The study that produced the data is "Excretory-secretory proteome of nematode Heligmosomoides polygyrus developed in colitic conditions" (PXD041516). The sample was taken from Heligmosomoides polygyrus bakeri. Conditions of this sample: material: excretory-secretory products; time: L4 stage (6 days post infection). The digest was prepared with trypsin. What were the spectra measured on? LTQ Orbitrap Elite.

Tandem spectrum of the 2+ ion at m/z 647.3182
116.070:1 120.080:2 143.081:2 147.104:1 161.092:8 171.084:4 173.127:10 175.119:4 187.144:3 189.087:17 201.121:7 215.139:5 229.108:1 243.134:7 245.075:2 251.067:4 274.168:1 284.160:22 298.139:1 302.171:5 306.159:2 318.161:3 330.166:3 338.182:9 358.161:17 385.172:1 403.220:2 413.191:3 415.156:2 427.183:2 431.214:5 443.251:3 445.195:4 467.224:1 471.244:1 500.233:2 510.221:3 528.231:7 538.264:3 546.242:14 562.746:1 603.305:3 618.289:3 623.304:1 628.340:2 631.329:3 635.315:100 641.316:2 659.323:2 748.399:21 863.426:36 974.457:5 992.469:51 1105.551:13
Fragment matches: 175.12 is y1+ +R, 338.18 is y2+ +Y, 467.22 is y3+ +E, 538.26 is y4+ +A, 635.32 is y5+ +P, 318.16 is y5++, 748.40 is y6+ +I, 863.43 is y7+ +D, 992.47 is y8+ +E, 1105.55 is y9+ +I, 189.09 is b2+ +TS, 302.17 is b3+ +I, 431.21 is b4+ +E, 546.24 is b5+ +D, 659.32 is b6+ +I, 618.29 is y5-NH3+, 974.46 is y8-H2O+, 284.16 is b3-H2O+, 528.23 is b5-H2O+, 641.32 is b6-H2O+, 161.09 is a2+, 403.22 is a4+, 631.33 is a6+, 215.14 is internal IE-CO, 243.13 is internal IE, 245.08 is internal ED, 298.14 is internal PAE, 330.17 is internal SIE, 358.16 is internal IED, 445.20 is internal SIED, 471.24 is internal IEDI
Best match: TSIEDIPAEYR
Estimated confidence: almost certain
PTMs: none; Mass error: -2.3 ppm; Matched intensity: 86%; Bonds covered: 9 of 10; Organism: Heligmosomoides polygyrus; Precursor neutral mass: 1292.622 Da; Order not fixed by the main ion series: T1-S2